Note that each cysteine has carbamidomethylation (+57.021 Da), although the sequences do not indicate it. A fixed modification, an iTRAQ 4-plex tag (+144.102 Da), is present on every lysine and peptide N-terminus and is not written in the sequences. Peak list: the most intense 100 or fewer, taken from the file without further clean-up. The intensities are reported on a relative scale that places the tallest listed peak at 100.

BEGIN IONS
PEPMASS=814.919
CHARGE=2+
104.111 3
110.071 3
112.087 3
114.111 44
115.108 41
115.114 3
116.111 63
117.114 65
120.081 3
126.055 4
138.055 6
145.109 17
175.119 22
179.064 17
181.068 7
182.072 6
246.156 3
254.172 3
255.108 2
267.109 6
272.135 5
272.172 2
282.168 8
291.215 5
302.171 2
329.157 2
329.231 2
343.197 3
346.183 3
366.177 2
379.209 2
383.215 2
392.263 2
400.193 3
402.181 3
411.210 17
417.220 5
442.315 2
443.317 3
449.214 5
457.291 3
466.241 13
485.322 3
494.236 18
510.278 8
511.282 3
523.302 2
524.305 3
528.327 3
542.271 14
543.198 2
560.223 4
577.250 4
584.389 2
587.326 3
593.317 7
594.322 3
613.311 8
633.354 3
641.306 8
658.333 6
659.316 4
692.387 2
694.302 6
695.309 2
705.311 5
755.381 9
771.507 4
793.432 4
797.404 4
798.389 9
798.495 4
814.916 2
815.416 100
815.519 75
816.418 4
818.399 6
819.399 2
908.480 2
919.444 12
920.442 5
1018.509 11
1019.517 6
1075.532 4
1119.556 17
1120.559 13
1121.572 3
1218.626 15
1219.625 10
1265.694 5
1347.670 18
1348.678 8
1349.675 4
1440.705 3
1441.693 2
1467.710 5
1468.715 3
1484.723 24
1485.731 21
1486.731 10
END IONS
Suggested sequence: HEVTVTLQCAGNR
How sure: 99%
Runners-up: none
Modifications: only the fixed ones
Calculated monoisotopic mass: 1627.8222 Da
Bonds covered: 11 of 12
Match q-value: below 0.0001
Source protein: Sulfite oxidase, mitochondrial (Suox, Q8R086)
Explained peaks: 110.071 -> imm H; 112.087 -> imm R-NH3; 114.111 -> tag reporter; 115.108 -> tag reporter; 115.114 -> tag reporter; 116.111 -> tag reporter; 117.114 -> tag reporter; 145.109 -> whole tag; 175.119 -> y(1); 254.172 -> a(1); 272.135 -> y(2)-NH3; 282.168 -> b(1); 302.171 -> int(TVT); 329.157 -> y(3)-NH3; 343.197 -> int(TLQ); 346.183 -> y(3); 383.215 -> a(2); 400.193 -> y(4)-NH3; 402.181 -> int(LQC); 411.210 -> b(2); 417.220 -> y(4); 510.278 -> b(3); 511.282 -> b(3) iso1; 560.223 -> y(5)-NH3; 577.250 -> y(5); 593.317 -> b(4)-H2O; 594.322 -> b(4)-H2O iso1; 692.387 -> b(5)-H2O; 705.311 -> y(6); 793.432 -> b(6)-H2O; 814.916 -> p++; 818.399 -> y(7); 819.399 -> y(7) iso1; 919.444 -> y(8); 920.442 -> y(8) iso1; 1018.509 -> y(9); 1019.517 -> y(9) iso1; 1119.556 -> y(10); 1120.559 -> y(10) iso1; 1121.572 -> y(10) iso2; 1218.626 -> y(11); 1219.625 -> y(11) iso1; 1347.670 -> y(12); 1348.678 -> y(12) iso1; 1349.675 -> y(12) iso2

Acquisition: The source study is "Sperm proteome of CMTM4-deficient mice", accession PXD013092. The material is from Mus musculus. Recorded for this sample: material: sperm; itraq mix: Cmtm4 knockout and wild type. Protein digestion was performed with trypsin. Instrument of acquisition: Q Exactive.